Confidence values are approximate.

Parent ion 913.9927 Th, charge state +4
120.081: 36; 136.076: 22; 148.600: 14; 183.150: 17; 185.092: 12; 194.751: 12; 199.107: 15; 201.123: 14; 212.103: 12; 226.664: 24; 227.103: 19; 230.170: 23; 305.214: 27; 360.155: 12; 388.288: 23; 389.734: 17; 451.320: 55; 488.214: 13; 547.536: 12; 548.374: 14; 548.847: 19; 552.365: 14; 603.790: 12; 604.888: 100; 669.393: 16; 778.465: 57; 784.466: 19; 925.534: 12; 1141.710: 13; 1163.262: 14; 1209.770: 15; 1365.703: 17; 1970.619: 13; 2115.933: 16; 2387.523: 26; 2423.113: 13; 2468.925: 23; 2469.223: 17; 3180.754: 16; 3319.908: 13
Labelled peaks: 451.320 = y1, 552.365 = y2, 778.465 = y4, 389.734 = y4 2+, 925.534 = y5, 604.888 = b5 2+, 784.466 = b8 2+, 360.155 = int PFD, 488.214 = int PFDQ, 120.081 = F immonium, 305.214 = whole tag
Ranked matches:
#1 [TMTpro]-MK[TMTpro]NLIPFDQM[Oxidation]TIEDLNEAFPETK[TMTpro] - probable, 90%
Modifications: a TMTpro tag on the N-terminus, a TMTpro tag on K2, oxidation on M10 and a TMTpro tag on K23 | Bonds covered: 6 of 22 | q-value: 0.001 | Species: Homo sapiens | Precursor neutral mass: 3651.942 Da | Residues whose order the peaks leave open: M1-I5, P6-D8, Q9-A18, P20-E21

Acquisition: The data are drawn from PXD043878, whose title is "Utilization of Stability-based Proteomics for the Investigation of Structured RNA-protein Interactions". Source organism: Homo sapiens. Conditions of this sample: strain: LNCaP; material: nuclear lysate. Proteins were digested with trypsin. Fragmentation: HCD; instrument: Orbitrap Exploris 480.